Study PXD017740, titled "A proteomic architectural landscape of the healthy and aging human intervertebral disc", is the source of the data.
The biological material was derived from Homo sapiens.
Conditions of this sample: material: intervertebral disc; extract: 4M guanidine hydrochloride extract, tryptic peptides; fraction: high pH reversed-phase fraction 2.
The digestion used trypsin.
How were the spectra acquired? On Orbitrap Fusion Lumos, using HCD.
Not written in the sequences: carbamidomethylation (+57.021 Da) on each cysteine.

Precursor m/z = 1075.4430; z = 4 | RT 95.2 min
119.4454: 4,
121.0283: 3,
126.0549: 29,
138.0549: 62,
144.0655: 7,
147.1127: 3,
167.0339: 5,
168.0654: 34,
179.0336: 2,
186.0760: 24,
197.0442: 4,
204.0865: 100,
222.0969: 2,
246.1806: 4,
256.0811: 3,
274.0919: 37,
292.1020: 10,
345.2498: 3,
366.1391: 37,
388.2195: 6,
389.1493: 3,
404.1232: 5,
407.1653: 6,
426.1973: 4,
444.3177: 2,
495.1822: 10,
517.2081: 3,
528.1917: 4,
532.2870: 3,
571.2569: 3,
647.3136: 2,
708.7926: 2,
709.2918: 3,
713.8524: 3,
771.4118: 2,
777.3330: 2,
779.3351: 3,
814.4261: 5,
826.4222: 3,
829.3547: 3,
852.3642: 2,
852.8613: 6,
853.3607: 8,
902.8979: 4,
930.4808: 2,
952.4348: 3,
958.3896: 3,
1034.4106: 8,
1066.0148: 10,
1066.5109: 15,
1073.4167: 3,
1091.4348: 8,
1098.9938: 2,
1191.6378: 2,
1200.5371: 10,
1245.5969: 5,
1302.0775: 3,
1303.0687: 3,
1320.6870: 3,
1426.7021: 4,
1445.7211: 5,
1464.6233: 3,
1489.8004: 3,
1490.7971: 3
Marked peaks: 147.1127 y_1, 532.2870 y_4, 647.3136 y_5, 404.1232 b_3, 517.2081 b_4, 138.0549 ox HexNAc fragment, 144.0655 ox HexNAc fragment, 168.0654 ox HexNAc-2H2O, 186.0760 ox HexNAc-H2O, 204.0865 ox HexNAc, 366.1391 ox HexHexNAc, 528.1917 ox Hex2HexNAc, 1098.9938 Y0++, 1200.5371 Y1++, 1302.0775 Y2++
Interpretation: DQCIVDDITYNVNDTFHK carrying about 2102 Da of N-glycan of unsettled composition, probability 0.90
Precursor neutral mass: 4297.743 Da